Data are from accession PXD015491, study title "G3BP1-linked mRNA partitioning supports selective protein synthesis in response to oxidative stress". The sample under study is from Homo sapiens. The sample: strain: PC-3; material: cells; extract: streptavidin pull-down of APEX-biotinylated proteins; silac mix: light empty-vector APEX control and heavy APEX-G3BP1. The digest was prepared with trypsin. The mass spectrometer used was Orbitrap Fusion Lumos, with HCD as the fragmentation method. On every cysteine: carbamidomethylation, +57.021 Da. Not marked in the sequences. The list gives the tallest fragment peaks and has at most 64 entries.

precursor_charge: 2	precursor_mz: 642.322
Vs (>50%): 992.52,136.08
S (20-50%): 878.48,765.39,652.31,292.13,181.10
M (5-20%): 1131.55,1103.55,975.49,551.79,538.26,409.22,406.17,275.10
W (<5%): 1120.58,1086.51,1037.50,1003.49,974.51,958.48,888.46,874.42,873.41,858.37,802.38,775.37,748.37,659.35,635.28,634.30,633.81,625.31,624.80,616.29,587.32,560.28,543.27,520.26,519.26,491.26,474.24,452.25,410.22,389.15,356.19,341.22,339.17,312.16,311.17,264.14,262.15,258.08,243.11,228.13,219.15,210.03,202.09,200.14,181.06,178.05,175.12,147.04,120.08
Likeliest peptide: YQNLLNEFSR
Confidence in the match: 0.99
Modified residues: none
Molecular formula: C57H86N16O18
Cleavages seen: 9 of 9
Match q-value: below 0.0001
Protein: Unconventional myosin-Va (MYO5A, Q9Y4I1)
Residues: 1078-1087
Protein's organism: Homo sapiens
Precursor neutral mass: 1282.629 Da
Residues the ladder does not order: none
Explained peaks:
175.12 → y1 +R
262.15 → y2 +S
409.22 → y3 +F
538.26 → y4 +E
652.31 → y5 +N
765.39 → y6 +L
878.48 → y7 +L
992.52 → y8 +N
1120.58 → y9 +Q
292.13 → b2 +YQ
406.17 → b3 +N
519.26 → b4 +L
520.26 → y4-H2O
634.30 → y5-H2O
635.28 → y5-NH3
748.37 → y6-NH3
974.51 → y8-H2O
975.49 → y8-NH3
1103.55 → y9-NH3
551.79 → y9-H2O++
275.10 → b2-NH3
389.15 → b3-NH3
264.14 → a2
491.26 → a4
633.81 → precursor-NH3++
200.14 → internal-NL-CO
228.13 → internal-NL
243.11 → internal-QN
341.22 → internal-NLL
356.19 → internal-QNL
120.08 → imm(F)
136.08 → imm(Y)